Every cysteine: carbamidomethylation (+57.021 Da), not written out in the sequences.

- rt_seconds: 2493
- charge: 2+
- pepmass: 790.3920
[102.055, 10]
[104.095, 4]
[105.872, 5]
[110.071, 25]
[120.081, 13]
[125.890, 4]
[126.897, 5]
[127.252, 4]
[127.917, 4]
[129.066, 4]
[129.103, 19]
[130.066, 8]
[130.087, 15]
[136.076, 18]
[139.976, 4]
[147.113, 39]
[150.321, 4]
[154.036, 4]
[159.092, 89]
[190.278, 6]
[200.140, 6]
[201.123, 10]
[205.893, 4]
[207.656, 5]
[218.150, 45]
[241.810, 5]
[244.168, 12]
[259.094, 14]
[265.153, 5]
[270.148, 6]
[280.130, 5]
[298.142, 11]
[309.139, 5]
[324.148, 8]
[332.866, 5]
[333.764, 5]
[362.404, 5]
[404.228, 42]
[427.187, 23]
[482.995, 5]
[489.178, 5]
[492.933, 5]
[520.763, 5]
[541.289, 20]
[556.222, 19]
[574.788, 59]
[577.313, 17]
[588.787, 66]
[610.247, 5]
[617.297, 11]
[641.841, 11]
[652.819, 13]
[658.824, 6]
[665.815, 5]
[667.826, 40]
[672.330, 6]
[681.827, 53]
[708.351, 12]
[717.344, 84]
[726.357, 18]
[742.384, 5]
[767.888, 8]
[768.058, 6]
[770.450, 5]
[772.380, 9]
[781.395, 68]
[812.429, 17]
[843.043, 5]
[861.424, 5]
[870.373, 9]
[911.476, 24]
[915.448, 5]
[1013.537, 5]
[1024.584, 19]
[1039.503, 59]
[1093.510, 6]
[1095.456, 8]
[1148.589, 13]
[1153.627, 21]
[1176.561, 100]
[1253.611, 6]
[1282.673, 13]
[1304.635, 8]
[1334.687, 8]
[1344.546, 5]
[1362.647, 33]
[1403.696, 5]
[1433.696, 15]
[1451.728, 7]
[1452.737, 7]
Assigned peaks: 1176.561 [b10], 159.092 [W immonium], 717.344 [b12++], 781.395 [p-H2O++], 588.787 [b10++], 1039.503 [b9], 681.827 [b11++], 218.150 [y2], 404.228 [y3], 147.113 [y1], 1362.647 [b11], 110.071 [H immonium], 911.476 [y7], 427.187 [b4], 1153.627 [y9], 541.289 [y4], 1024.584 [y8], 556.222 [b5], 129.103 [y1-H2O], 726.357 [y12-NH3++], 577.313 [y9++], 812.429 [y6], 1433.696 [b12], 130.087 [y1-NH3], 259.094 [EE internal], 1282.673 [y10], 708.351 [b12-H2O++], 641.841 [y10++], 298.142 [b3], 102.055 [E immonium], 201.123 [y2-NH3], 324.148 [HW internal], 1452.737 [y12-NH3 isotope], 1451.728 [y12-NH3], 200.140 [y2-H2O], 270.148 [a3], 280.130 [b3-H2O]
Sequence: (-17.03)-QSVEEIVRDHWAK
ID confidence: 99%
Lower-ranked matches: n/a
Modified residues: cyclisation to pyroglutamate on the N-terminus
Calculated mass: 1578.7791 Da
Mass error: -6.1 ppm
Intensity explained: 71%
Cleavages seen: 9 of 12
Protein match: Phosphoglucomutase-like protein 5 (PGM5, Q15124)
Measured neutral mass: 1578.769 Da
Order not shown by the fragments: Q1-V3, R8-D9

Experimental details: Biological source: Homo sapiens. Protease: trypsin. The fragmentation method was HCD.